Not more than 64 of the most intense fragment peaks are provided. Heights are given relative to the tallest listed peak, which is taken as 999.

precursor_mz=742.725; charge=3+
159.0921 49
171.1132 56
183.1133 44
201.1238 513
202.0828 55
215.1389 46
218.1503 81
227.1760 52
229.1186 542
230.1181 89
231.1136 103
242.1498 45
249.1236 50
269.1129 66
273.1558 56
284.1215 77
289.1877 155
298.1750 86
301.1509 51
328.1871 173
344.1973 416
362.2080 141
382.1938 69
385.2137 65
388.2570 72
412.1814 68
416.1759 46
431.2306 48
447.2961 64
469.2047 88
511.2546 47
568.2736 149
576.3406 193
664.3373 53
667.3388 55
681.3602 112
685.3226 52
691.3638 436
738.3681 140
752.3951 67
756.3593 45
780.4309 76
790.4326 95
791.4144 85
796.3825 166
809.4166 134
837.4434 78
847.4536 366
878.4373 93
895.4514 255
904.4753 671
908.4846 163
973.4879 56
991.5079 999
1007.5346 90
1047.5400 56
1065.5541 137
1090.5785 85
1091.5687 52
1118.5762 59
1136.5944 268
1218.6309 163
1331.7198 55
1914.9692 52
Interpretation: DLVGPEGQVLGAVSGGVDSTVAAK, probability 99%
Chemical formula: C95H160N26O35
Calculated mass: 2225.1539 Da
Backbone bonds with an ion: 16 of 23
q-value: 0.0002
Species: Sordaria macrospora
Observed mass: 2225.153 Da
Ions assigned: 218.15 y2+; 289.19 y3+; 388.26 y4+; 576.34 y6+; 691.36 y7+; 790.43 y8+; 847.45 y9+; 904.48 y10+; 991.51 y11+; 1090.58 y12+; 1218.63 y14+; 1331.72 y15+; 229.12 b2+; 328.19 b3+; 796.38 b8+; 895.45 b9+; 1065.55 b11+; 1136.59 b12+; 973.49 y11-H2O+; 1047.54 b11-H2O+; 1118.58 b12-H2O+; 201.12 a2+; 171.11 int(LG); 202.08 int(SGG); 242.15 int(LGA); 301.15 int(VSGG); 412.18 int(PEGQ); 511.25 int(PEGQV)

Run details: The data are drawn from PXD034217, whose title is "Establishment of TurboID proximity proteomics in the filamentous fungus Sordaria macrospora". Source organism: Sordaria macrospora. The sample: material: mycelium; medium: Sordaria Westergaard's medium with 50 nM biotin and 40 mg/L arginine; time: 4 days growth; treatment: biotin boost 10 µM, 30 min; extract: biotin affinity purification (Strep-Tactin). The enzyme used for digestion was trypsin. The experiment used Q Exactive HF as its mass spectrometer. Fragment m/z values are singly charged equivalents where a charge could be assigned, and as recorded otherwise.